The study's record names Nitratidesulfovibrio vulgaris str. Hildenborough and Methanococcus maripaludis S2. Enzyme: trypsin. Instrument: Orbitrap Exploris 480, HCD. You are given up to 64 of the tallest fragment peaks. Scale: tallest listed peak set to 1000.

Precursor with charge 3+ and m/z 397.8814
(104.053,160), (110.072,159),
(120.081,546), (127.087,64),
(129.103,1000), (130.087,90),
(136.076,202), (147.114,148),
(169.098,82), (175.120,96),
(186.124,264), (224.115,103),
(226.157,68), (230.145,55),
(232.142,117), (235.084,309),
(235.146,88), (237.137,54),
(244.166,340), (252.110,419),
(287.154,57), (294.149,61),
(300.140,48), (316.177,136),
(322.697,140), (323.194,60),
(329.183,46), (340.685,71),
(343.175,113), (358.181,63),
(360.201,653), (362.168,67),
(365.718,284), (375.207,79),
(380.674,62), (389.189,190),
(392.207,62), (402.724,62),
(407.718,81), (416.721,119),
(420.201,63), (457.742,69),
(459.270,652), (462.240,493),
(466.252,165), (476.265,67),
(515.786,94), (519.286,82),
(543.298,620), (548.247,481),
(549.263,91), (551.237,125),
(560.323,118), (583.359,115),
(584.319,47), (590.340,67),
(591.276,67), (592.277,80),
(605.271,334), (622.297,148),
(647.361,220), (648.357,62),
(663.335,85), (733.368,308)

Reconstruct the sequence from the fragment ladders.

The precursor is at m/z 397.8814, its charge is 3+, and its neutral mass is 1190.622 Da.

y ladder as read from the C-terminus, with water plus a proton (19.018) as the base:
y1 175.120: +156.102 = R
y2 232.142: +57.022 = G
y3 360.201: +128.059 = Q
y4 459.270: +99.069 = V
Between the last y ion and the whole peptide (MH+): 732.36 = a stretch of undetermined residues

b series | from N-terminus | start H+ (1.007):
b(n) 548.247: +547.240 = a stretch of undetermined residues
b(n) 605.271: +57.024 = G
b(n) 733.368: +128.097 = K

Together the steps give {547.240}GKVQGR, with each open stretch written as its mass.

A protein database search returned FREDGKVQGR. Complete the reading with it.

547.240 = FRED (calculated 547.239)
Calculated mass 1190.616 Da; observed 1190.622 Da.

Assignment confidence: near certain, 99%
Peak assignments: 120.08 imm. F | 175.12 y1 | 232.14 y2 | 287.15 b2-NH3 | 322.70 y6²⁺ | 343.18 y3-NH3 | 358.18 b6-H2O²⁺ | 360.20 y3 | 392.21 prec-NH3³⁺ | 407.72 b7-H2O²⁺ | 416.72 b7²⁺ | 459.27 y4 | 548.25 b4 | 605.27 b5 | 733.37 b6